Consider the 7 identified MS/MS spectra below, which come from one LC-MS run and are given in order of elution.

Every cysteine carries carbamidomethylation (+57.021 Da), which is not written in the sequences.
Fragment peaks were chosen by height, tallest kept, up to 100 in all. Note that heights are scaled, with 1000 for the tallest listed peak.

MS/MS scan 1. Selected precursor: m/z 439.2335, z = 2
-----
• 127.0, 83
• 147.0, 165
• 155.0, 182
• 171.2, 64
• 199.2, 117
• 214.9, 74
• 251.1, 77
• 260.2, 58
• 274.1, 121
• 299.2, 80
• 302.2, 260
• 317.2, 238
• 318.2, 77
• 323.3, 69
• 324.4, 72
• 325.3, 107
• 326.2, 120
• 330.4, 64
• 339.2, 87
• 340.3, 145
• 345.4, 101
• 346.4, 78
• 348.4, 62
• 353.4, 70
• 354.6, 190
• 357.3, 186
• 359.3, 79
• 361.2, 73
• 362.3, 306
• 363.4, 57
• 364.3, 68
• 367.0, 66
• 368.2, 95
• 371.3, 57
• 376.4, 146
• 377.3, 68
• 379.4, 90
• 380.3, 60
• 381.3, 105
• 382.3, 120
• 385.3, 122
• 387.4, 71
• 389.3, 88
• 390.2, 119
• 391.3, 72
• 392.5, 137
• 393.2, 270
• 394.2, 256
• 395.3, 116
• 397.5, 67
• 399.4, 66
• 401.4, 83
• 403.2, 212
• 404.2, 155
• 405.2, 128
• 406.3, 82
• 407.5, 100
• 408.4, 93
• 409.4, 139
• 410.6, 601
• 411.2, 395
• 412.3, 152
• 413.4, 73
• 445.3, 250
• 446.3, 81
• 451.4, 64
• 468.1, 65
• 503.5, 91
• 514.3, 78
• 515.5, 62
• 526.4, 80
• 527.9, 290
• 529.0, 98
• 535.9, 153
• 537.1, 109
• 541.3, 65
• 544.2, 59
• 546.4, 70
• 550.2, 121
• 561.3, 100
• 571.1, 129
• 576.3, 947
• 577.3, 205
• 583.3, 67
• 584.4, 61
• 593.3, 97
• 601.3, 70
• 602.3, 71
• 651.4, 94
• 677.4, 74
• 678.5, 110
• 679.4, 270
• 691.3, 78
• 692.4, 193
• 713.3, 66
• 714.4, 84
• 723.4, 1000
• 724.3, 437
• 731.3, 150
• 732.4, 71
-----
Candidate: GPFMQGIK
ID confidence: 99%
Marked peaks: y1 (147.0), y2 (260.2), y3 (317.2), y4 (445.3), y5 (576.3), y6 (723.4), y6++ (362.3), y7++ (410.6), b2 (155.0), b3 (302.2), b7 (731.3), y3-H2O (299.2), b5-NH3 (544.2), b6-NH3 (601.3), b7-H2O (713.3), a2 (127.0), a3 (274.1), y4 isotope (446.3), y5 isotope (577.3), y6 isotope (724.3), b7 isotope (732.4)

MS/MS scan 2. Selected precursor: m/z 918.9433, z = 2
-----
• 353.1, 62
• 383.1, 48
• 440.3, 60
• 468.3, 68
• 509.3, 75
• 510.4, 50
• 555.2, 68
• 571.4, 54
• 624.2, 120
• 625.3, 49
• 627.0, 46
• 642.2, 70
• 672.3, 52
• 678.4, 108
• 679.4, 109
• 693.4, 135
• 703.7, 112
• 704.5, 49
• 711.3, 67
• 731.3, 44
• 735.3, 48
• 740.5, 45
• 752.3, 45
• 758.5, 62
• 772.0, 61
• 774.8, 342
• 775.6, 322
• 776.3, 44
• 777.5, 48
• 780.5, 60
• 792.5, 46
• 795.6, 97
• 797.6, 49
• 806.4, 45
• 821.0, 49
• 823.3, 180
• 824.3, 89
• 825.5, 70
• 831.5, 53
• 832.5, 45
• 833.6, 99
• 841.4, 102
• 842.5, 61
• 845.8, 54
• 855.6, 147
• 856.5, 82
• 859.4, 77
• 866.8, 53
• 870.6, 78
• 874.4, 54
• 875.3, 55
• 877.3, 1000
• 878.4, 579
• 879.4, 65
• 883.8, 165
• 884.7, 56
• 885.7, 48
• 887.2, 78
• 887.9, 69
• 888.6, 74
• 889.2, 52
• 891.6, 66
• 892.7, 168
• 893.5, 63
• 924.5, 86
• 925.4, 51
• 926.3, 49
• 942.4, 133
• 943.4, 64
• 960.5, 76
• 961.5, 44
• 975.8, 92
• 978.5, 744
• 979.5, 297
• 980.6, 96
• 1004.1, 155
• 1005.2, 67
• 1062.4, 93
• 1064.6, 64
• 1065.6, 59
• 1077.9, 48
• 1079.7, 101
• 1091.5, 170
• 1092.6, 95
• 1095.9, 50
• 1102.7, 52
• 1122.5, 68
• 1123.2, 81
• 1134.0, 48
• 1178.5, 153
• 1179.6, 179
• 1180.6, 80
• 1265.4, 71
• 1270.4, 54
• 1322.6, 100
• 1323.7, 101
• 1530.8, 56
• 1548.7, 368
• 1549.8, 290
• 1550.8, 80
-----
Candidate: QCPEGSSITPTGLFTGGK
ID confidence: 99%
Marked peaks: y7 (679.4), y9 (877.3), y10 (978.5), y11 (1091.5), y12 (1178.5), y14 (1322.6), y16 (1548.7), y16++ (774.8), y13-H2O++ (624.2), y16-H2O (1530.8), b5-NH3 (555.2), b6-NH3 (642.2), y9 isotope (878.4), y10 isotope (979.5), y11 isotope (1092.6), y14 isotope (1323.7), y16 isotope (1549.8)

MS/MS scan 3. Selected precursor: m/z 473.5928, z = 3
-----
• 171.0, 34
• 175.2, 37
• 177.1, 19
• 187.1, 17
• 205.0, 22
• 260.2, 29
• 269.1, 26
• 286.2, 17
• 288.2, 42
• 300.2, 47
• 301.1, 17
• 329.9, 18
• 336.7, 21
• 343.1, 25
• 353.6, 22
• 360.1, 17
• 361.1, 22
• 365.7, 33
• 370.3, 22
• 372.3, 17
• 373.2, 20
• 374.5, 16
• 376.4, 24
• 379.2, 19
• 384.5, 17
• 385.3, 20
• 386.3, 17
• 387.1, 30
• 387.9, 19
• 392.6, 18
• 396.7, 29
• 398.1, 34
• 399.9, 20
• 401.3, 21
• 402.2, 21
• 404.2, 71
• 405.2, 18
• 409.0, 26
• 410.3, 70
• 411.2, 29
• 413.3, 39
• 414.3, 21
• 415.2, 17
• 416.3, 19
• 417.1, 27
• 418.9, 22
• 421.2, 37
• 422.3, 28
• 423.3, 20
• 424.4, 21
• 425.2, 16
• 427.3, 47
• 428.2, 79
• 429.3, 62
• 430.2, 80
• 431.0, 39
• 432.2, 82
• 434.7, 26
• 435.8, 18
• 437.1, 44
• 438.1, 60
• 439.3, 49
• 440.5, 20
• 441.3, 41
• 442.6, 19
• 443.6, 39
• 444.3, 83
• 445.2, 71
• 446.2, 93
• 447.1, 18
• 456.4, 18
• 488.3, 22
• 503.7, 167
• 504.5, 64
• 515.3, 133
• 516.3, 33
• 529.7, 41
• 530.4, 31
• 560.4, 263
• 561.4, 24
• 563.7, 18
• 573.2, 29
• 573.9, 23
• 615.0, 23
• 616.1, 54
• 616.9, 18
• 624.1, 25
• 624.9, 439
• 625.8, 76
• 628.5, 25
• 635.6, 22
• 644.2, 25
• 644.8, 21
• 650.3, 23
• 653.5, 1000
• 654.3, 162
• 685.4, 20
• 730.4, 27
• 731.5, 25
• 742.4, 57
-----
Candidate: LGELFEELANKR
ID confidence: 99%
Marked peaks: y1 (175.2), y4 (488.3), y6 (730.4), y8++ (503.7), y10++ (624.9), y11++ (653.5), b2 (171.0), b3 (300.2), b4 (413.3), y7++ or y11-H2O+++ (430.2), y9++ or b5 (560.4)

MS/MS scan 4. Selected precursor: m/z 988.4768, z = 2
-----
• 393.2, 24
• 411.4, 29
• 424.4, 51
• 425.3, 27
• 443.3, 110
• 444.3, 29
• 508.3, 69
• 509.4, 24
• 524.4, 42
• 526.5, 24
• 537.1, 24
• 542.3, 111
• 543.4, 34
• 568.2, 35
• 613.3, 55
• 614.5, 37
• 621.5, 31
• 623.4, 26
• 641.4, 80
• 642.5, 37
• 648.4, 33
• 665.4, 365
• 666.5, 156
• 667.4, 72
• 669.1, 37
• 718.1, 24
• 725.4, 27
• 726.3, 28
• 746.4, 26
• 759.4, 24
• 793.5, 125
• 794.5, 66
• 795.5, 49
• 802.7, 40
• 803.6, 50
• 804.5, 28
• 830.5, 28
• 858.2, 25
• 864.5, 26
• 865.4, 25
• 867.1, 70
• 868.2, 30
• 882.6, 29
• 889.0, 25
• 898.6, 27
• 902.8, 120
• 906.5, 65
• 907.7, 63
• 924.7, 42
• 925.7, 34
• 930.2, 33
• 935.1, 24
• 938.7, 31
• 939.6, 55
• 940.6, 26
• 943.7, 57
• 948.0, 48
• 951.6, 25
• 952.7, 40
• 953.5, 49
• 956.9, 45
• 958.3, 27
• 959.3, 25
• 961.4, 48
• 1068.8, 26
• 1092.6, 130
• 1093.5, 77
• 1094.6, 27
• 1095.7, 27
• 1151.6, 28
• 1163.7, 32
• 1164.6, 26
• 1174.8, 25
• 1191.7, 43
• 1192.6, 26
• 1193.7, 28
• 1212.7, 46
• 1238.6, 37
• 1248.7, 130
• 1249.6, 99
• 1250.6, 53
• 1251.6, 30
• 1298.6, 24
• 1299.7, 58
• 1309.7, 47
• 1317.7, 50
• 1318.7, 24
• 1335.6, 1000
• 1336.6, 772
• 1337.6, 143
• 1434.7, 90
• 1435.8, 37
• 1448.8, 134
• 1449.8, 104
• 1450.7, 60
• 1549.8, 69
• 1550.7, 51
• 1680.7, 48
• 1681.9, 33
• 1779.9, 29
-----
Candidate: VPVMDVPSYGTYVEYTR
ID confidence: 95%
Marked peaks: y4 (568.2), y5 (667.4), y6 (830.5), y9 (1151.6), y10 (1238.6), y11 (1335.6), y12 (1434.7), y13 (1549.8), y14 (1680.7), y15 (1779.9), b5 (542.3), b6 (641.4), b12 (1309.7), y11-H2O (1317.7), b5-H2O (524.4), b6-H2O (623.4), a6 (613.3), b5 isotope (543.4), b6 isotope (642.5), y11 isotope (1336.6), y12 isotope (1435.8), y13 isotope (1550.7), y14 isotope (1681.9)

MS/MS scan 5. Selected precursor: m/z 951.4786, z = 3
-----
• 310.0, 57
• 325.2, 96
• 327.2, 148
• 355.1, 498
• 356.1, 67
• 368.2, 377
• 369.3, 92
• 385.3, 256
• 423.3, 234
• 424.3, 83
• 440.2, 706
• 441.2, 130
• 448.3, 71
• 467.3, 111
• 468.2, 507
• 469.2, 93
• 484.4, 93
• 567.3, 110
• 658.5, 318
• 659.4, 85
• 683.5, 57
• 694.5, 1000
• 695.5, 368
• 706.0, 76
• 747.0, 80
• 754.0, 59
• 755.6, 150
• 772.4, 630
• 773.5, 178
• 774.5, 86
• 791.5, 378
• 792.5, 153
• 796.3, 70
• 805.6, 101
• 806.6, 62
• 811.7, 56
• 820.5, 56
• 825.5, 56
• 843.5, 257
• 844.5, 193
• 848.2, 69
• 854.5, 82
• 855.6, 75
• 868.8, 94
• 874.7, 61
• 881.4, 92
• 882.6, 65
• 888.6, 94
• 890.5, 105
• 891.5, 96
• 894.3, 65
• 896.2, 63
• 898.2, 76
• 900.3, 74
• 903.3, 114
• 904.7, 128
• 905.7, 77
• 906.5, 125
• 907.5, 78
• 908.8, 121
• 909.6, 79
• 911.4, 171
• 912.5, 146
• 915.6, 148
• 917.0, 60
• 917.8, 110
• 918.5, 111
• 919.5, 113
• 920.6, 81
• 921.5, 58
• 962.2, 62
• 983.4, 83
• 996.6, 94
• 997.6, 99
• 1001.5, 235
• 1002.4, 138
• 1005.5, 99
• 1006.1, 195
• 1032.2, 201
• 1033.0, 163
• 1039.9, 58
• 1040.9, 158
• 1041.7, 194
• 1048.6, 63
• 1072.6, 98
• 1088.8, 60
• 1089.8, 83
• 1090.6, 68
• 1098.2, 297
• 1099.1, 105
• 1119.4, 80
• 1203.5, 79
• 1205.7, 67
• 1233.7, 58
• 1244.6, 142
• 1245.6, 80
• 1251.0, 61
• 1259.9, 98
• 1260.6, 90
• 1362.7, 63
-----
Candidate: NFNPVHPLYNDVVVGDAASANPILCR
ID confidence: 99%
Marked peaks: y3 (448.3), y5 (658.5), y6 (772.4), y7 (843.5), y9 (1001.5), y12 (1244.6), b6++ (355.1), b8 (919.5), b12++ (706.0), b13++ (755.6), b18++ (962.2), b19++ (1005.5), b20++ (1040.9), b21++ (1098.2), b24++ (1259.9), y7-H2O (825.5), b19-H2O++ (996.6), b20-H2O++ (1032.2), y10 or y20++ (1072.6), y5 isotope (659.4), y6 isotope (773.5), b8 isotope (920.6), y9 isotope (1002.4), y12 isotope (1245.6)

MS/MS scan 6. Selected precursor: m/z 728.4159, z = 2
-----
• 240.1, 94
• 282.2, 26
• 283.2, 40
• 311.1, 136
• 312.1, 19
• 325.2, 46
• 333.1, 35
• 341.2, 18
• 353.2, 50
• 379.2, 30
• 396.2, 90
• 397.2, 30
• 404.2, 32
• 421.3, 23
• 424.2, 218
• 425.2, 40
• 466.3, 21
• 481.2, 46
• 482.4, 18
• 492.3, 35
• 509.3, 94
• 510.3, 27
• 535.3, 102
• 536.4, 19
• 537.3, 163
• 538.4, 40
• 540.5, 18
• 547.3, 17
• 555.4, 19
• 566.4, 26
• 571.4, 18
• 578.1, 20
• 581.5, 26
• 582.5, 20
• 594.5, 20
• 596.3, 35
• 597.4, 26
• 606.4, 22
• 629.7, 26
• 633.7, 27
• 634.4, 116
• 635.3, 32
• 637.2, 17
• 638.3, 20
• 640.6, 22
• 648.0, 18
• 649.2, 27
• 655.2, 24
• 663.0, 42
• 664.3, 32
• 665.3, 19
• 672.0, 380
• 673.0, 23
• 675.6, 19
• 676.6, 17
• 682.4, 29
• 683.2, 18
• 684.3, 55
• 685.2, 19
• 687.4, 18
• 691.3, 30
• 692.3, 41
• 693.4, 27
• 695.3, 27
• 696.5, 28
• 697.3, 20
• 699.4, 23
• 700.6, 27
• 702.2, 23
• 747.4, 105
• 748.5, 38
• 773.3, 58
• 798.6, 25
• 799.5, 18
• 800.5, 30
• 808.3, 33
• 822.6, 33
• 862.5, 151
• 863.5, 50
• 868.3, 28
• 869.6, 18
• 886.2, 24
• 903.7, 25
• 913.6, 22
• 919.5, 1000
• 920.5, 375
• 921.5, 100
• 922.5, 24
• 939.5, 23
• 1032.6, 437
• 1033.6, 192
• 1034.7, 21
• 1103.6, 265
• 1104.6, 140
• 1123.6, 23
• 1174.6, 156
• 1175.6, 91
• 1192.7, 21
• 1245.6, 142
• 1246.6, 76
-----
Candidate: LPAAALGDIVMASVK
ID confidence: 99%
Marked peaks: y3 (333.1), y4 (404.2), y5 (535.3), y6 (634.4), y7 (747.4), y8 (862.5), y9 (919.5), y10 (1032.6), y11 (1103.6), y12 (1174.6), y13 (1245.6), y14++ (672.0), b3 (282.2), b4 (353.2), b5 (424.2), b6 (537.3), b7 (594.5), b9 (822.6), b10 (921.5), b12 (1123.6), b8-H2O (691.3), b13-H2O (1192.7), a4 (325.2), a5 (396.2), a6 (509.3), b5 isotope (425.2), y5 isotope (536.4), b6 isotope (538.4), y6 isotope (635.3), y7 isotope (748.5), y8 isotope (863.5), y9 isotope (920.5), b10 isotope (922.5), y10 isotope (1033.6), y11 isotope (1104.6), y12 isotope (1175.6), y13 isotope (1246.6)

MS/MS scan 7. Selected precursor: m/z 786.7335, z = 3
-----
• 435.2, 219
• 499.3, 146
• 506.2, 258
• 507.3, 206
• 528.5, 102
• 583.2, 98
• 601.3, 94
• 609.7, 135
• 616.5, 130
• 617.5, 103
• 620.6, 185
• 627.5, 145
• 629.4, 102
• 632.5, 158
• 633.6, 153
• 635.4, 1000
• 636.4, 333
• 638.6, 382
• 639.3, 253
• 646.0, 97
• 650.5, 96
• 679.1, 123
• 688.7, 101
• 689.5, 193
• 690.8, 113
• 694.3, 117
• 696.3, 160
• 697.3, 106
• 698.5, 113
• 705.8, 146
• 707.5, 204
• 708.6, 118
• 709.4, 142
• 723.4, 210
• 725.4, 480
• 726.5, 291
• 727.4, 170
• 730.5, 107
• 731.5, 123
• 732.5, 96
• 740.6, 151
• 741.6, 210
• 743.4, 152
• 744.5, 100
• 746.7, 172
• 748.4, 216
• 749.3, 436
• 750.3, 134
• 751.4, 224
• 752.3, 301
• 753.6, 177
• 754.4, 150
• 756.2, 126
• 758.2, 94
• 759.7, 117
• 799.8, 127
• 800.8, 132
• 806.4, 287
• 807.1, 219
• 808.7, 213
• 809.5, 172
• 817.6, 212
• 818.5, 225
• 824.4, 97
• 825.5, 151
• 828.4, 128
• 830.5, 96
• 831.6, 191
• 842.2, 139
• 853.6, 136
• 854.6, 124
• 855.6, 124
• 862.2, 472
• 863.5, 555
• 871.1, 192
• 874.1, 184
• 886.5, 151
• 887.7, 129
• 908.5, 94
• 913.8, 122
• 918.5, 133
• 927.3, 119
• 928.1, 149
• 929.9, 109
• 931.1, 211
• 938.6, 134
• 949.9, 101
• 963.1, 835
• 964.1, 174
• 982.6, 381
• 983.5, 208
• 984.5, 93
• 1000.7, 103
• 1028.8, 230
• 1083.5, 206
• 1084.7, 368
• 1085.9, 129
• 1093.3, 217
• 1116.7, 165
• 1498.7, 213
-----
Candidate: VGGDGILLQETPSTELLEAMER
ID confidence: 90%
Marked peaks: y3 (435.2), y4 (506.2), y5 (635.4), y6 (748.4), y11++ (638.6), y13++ (753.6), y14++ (817.6), y15++ (874.1), b6 (499.3), b8 (725.4), b10 (982.6), b15++ (749.3), b17++ (862.2), a9 (825.5), b17-H2O++ or b9 (853.6), b11 or b21-H2O++ (1083.5), y5 isotope (636.4), b8 isotope (726.5), b10 isotope (983.5)

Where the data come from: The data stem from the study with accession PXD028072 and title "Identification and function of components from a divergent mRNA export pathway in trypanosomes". The sample derives from Trypanosoma cruzi Dm28c. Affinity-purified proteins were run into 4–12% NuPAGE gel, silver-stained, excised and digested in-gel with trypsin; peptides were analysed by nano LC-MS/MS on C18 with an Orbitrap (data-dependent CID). Conditions of this sample: strain: Dm28c; genotype: wild type. The protease here was trypsin. For these measurements the instrument was LTQ Orbitrap XL ETD. Fragment masses are of low resolution, good to about 0.5 m/z.